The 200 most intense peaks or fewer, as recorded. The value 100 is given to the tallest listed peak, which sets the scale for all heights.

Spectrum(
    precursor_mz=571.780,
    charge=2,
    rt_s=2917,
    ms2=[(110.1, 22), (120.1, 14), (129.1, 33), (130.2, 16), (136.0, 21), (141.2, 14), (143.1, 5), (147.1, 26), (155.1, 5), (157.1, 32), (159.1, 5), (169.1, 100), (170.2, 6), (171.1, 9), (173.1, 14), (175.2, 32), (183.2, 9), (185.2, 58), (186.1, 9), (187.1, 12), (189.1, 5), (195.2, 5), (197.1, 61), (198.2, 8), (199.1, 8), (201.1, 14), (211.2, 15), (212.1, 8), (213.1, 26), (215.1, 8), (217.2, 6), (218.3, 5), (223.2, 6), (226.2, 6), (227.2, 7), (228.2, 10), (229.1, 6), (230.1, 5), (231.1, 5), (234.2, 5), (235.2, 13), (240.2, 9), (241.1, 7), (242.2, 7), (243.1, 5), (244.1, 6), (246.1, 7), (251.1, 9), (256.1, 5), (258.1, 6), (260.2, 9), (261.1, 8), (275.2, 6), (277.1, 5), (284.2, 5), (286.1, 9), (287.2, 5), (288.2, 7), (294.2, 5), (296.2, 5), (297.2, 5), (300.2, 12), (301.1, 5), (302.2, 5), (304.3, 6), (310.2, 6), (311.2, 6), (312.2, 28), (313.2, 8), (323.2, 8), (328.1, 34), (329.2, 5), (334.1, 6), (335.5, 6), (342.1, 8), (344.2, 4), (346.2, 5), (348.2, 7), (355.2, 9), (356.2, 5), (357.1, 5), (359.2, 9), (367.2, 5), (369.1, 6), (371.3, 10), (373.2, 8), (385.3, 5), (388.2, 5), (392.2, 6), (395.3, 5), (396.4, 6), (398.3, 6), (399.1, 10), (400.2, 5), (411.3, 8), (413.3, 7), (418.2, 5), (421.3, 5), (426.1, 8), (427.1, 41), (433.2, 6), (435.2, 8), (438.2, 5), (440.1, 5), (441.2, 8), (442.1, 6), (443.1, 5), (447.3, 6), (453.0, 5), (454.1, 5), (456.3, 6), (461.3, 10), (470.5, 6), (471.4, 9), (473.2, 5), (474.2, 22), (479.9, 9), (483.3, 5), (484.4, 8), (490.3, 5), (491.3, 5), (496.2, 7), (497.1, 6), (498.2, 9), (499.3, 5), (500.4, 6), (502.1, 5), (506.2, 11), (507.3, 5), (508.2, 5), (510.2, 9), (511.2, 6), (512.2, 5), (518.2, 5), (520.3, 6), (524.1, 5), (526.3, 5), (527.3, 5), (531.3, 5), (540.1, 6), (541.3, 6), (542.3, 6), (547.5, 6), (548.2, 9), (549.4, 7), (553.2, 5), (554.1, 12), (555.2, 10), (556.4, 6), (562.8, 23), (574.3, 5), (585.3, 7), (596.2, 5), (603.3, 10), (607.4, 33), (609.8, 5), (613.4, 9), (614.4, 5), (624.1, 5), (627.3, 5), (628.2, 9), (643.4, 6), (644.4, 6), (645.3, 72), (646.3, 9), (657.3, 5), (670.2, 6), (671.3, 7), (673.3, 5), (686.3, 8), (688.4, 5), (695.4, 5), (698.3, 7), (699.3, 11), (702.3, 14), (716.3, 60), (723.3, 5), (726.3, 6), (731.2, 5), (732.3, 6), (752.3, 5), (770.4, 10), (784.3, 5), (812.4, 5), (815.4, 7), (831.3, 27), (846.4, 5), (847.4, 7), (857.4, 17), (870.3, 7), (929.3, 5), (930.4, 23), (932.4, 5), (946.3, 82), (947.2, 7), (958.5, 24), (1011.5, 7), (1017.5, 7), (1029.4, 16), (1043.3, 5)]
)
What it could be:
1) (+26.02)-VADDAPLMER: probable, 85%
2) none of these: outside chance, 15%
Explained intensity: 31% | Measured neutral mass: 1141.545 Da | Order taken from the database: V1-A2, L7-E9
Peak identities: y1 = 175.2, y4 = 548.2, y5 = 645.3, y5 2+ = 323.2, y6 = 716.3, y7 = 831.3, y8 = 946.3, b2 = 197.1, b3 = 312.2, b4 = 427.1, b5 = 498.2, y1-H2O = 157.1, y2-H2O = 286.1, y5-H2O = 627.3, y5-NH3 = 628.2, y6-H2O = 698.3, y6-NH3 = 699.3, a2 = 169.1, a4 = 399.1, p-H2O 2+ = 562.8, y5 M+1 = 646.3, y8 M+1 = 947.2

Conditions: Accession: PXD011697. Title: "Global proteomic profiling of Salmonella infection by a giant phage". Sampled organism(s): Salmonella phage SPN3US. Recorded for this sample: material: cells; medium: M9CA medium with glucose. Cleaved with trypsin. For these measurements the instrument was Orbitrap Fusion Lumos. Fragments were measured at unit resolution, so match them within 0.5 m/z.